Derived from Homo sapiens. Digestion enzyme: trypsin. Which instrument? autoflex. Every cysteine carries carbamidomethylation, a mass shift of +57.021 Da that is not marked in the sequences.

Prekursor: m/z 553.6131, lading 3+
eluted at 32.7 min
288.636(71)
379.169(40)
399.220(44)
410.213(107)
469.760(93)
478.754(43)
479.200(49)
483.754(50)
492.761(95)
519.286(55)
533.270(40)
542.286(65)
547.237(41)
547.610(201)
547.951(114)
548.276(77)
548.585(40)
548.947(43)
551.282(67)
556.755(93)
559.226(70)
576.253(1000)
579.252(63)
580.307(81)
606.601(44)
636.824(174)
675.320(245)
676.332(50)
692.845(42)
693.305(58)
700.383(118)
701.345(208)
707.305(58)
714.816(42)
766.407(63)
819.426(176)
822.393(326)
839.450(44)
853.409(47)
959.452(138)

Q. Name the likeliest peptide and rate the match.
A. EKELSIHFVPGSCR (confidence 0.99)

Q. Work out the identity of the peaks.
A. {"288.636": "y5++", "410.213": "b7-H2O++", "479.200": "y4", "483.754": "b8-H2O++", "492.761": "b8++", "542.286": "b9++", "547.610": "precursor-H2O+++", "559.226": "y5-NH3", "576.253": "y5", "636.824": "y11++", "675.320": "y6", "692.845": "y12-NH3++", "700.383": "b6", "701.345": "y12++", "819.426": "b7-H2O", "822.393": "y7", "959.452": "y8"}

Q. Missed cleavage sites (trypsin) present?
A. missed=1; after K2.